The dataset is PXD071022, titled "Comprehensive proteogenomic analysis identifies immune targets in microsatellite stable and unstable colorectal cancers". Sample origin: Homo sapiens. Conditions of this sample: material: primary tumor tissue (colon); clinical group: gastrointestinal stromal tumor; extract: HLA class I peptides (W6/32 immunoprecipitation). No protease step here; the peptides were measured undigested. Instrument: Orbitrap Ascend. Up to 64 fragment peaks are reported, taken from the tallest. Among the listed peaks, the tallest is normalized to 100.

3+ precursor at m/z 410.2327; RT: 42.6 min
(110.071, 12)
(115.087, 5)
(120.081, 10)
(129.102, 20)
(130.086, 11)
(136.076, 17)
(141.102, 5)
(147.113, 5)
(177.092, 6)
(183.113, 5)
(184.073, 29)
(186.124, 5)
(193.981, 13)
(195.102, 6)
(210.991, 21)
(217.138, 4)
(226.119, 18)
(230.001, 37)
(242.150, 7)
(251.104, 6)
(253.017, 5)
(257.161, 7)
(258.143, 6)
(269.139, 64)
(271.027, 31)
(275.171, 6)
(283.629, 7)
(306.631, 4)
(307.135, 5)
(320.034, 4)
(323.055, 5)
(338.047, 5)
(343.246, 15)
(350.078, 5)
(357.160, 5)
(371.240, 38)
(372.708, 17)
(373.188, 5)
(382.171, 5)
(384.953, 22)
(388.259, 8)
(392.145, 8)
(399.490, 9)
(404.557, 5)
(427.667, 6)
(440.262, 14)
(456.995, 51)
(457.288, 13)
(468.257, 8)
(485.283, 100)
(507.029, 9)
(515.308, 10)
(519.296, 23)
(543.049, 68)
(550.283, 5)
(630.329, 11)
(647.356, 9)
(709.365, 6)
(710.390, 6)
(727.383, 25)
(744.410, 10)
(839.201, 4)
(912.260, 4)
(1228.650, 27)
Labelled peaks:
m/z 485.283: b4
m/z 371.240: b3
m/z 727.383: y6-NH3
m/z 519.296: y4
m/z 129.102: y1-H2O
m/z 372.708: y6++
m/z 343.246: a3
m/z 457.288: a4
m/z 130.086: y1-NH3
m/z 630.329: y5-NH3
m/z 744.410: y6
m/z 647.356: y5
m/z 468.257: b4-NH3
m/z 388.259: y3
m/z 257.161: y2-H2O
m/z 710.390: b6
m/z 258.143: y2-NH3
m/z 275.171: y2
m/z 404.557: p-NH3+++
m/z 147.113: y1
m/z 373.188: int(QML)
m/z 186.124: b3++
m/z 357.160: int(PQM)
Proposed peptide: RTLNPQMLQK, probability 0.99
Modifications: none
Elemental formula: C52H93N17O15S
Theoretical neutral mass: 1227.6758 Da
Mass error: +0.4 ppm
Intensity explained: 38%
Protein: Protein SDA1 homolog (SDAD1, Q9NVU7)
Residues the ladder does not order: R1-L3